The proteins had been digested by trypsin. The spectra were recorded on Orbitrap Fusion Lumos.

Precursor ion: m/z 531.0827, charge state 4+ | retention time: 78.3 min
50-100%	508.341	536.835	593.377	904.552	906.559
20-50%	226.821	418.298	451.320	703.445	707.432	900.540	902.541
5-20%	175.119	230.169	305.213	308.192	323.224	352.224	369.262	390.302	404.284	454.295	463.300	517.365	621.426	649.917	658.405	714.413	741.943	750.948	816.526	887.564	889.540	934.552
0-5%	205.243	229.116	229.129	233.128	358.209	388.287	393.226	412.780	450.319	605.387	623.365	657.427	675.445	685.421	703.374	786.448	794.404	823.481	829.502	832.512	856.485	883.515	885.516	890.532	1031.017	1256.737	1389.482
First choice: (+304.21)-K(+304.21)STFLLDSLGK(+304.21)
Reliability: 99%
Also possible: none found
PTMs: a TMTpro tag on the N-terminus, a TMTpro tag on K1 and a TMTpro tag on K11 | Elemental formula: C79[13C]21H168N16[15N]6O26 | Monoisotopic mass: 2120.3027 Da | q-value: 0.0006 | Precursor neutral mass: 2120.302 Da | Order not shown by the fragments: none
Interpreted peaks:
- 305.213: whole tag
- 369.262: b_1++
- 412.780: b_2++
- 451.320: y_1+
- 454.295: b_3-H2O++
- 463.300: b_3++
- 508.341: y_2+
- 536.835: b_4++
- 593.377: b_5++
- 621.426: y_3+
- 649.917: b_6++
- 707.432: b_7++
- 741.943: b_8-H2O++
- 750.948: b_8++
- 823.481: y_5+